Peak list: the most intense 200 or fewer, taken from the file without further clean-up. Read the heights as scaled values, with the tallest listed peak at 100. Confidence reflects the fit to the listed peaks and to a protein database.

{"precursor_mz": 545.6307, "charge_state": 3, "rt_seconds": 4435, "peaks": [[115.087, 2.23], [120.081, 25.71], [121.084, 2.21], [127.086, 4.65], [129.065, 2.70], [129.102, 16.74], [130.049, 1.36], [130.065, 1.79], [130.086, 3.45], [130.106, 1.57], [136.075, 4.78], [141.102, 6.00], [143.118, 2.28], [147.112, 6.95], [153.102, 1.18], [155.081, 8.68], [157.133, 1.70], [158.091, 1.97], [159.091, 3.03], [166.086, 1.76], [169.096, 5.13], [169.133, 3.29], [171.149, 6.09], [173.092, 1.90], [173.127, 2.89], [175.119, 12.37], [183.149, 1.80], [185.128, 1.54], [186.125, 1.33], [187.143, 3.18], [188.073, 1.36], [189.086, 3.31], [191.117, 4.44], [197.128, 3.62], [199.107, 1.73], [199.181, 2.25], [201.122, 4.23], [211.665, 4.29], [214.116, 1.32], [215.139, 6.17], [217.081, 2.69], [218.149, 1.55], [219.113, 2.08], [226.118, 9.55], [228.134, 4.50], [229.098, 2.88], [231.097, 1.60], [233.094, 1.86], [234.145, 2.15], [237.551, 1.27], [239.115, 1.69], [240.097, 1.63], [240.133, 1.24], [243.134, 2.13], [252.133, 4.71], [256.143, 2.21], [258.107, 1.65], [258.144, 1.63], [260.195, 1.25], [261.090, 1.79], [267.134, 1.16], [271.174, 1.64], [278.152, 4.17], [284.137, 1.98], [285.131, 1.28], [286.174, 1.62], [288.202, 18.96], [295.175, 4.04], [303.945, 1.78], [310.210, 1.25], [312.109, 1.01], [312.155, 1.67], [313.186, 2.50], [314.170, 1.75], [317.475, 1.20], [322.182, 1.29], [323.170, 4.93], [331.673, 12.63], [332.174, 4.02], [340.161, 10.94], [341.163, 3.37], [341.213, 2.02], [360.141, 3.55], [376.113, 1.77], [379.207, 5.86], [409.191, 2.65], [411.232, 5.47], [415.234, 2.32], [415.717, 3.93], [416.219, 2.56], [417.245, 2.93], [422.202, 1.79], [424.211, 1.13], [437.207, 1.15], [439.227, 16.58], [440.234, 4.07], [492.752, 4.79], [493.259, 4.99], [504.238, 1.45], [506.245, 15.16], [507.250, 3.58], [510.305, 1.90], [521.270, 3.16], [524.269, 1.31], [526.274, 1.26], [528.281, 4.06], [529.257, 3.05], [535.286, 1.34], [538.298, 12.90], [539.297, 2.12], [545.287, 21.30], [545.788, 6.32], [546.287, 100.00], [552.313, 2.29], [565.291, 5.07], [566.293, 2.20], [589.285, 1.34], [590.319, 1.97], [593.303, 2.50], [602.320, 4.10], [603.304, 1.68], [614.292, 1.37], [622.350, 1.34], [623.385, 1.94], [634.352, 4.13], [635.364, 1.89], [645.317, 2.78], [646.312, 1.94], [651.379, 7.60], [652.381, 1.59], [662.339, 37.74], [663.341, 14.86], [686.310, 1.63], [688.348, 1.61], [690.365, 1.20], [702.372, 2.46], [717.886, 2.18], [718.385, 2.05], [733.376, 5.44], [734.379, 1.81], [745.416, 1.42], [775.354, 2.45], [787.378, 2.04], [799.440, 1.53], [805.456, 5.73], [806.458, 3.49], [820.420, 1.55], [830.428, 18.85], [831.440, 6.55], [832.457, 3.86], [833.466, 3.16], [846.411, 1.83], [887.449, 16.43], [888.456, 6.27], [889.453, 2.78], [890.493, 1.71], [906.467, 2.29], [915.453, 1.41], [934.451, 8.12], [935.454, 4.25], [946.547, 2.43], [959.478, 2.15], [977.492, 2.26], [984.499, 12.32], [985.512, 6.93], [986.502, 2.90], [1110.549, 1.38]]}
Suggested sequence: PQNVVLPGPAPWGFR
Chance of being right: 0.99
Also possible: n/a
Modifications: none
Chemical formula: C78H115N21O18
Precursor mass error: -1.6 ppm
Matched intensity: 44%
Backbone bonds with an ion: 12 of 14
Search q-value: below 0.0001
Source protein: PDZ and LIM domain protein 3 (Pdlim3, O70209)
Protein positions: 2-16
Protein's organism: Mus musculus
Observed mass: 1633.870 Da
Stretches of unproven order: P1-Q2, G13-F14
Annotation: 120.081 imm(F), 121.084 imm(F) iso1, 127.086 int. PG-CO, 141.102 int. PA-CO, 155.081 int. PG, 158.091 y1-NH3, 159.091 imm(W), 169.096 int. PA, 175.119 y1, 186.125 int. NV-CO, 214.116 int. NV, 226.118 b2, 252.133 int. PGP, 256.143 int. PW-CO, 284.137 int. PW, 310.210 int. VLP, 313.186 int. NVV, 323.170 int. PGPA, 331.673 y5++, 332.174 y5++ iso1, 340.161 b3, 341.163 b3 iso1, 379.207 y3, 411.232 a4, 415.717 y7++, 416.219 y7++ iso1, 422.202 b4-NH3, 439.227 b4, 440.234 b4 iso1, 492.752 y9++, 510.305 a5, 521.270 b5-NH3, 538.298 b5, 539.297 b5 iso1, 565.291 y4, 566.293 y4 iso1, 590.319 y11-NH3++, 623.385 a6, 634.352 b6-NH3, 645.317 y5-NH3, 651.379 b6, 652.381 b6 iso1, 662.339 y5, 663.341 y5 iso1, 733.376 y6, 734.379 y6 iso1, 805.456 b8, 806.458 b8 iso1, 830.428 y7, 887.449 y8, 888.456 y8 iso1, 889.453 y8 iso2, 984.499 y9
Likely also present: FAGLHFFNPVPMMK [z=3] - 147.112 y1, 219.113 b2, 278.152 y2, 409.191 y3, 506.245 y4, 526.274 b5, 934.451 b8, 1110.549 y9

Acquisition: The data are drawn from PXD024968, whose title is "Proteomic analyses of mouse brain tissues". Taxonomy: Mus musculus. The study examines brain proteome changes in a creatine transporter (Slc6a8) knockout mouse model of creatine transporter deficiency and the effect of intranasal dodecyl creatine ester treatment. Label-free proteomics was done on cortex, hippocampus, cerebellum, brain stem and muscle from wild-type, vehicle-treated knockout and treated knockout mice (8 per group). This run set holds vehicle-treated knockout and wild-type mice. Protease: trypsin. Acquisition: HCD on Q Exactive HF.